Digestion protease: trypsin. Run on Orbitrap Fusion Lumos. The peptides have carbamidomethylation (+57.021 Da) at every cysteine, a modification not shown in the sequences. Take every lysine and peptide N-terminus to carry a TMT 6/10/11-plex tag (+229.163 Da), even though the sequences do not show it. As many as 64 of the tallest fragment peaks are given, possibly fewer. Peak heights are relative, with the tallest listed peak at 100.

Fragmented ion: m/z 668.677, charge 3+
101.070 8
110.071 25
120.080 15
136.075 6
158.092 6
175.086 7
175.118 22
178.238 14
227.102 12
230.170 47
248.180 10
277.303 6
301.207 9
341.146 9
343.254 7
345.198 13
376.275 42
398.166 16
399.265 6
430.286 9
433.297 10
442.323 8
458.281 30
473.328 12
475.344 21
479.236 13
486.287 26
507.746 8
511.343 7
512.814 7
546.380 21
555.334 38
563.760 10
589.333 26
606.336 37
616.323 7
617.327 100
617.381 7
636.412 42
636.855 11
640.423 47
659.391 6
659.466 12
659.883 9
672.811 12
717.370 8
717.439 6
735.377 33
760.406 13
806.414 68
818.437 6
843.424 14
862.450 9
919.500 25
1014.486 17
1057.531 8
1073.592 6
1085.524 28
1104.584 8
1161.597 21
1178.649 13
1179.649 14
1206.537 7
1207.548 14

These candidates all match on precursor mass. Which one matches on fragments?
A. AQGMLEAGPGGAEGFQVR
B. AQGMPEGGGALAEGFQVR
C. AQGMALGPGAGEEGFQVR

AQGMPEGGGALAEGFQVR, listed as B. The number of matched b and y ions is 7 for A, 13 for B and 6 for C.

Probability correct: 99%
Fragment ions:
175.118 → y1
606.336 → y5
735.377 → y6
806.414 → y7
919.500 → y8
1104.584 → y11
1161.597 → y12
301.207 → b1
486.287 → b3
617.327 → b4
843.424 → b6
1014.486 → b9
1085.524 → b10
158.092 → y1-NH3
717.370 → y6-H2O
589.333 → a4
1057.531 → a10
341.146 → PEGG internal
398.166 → PEGGG internal
101.070 → imm Q
120.080 → imm F
230.170 → cleaved tag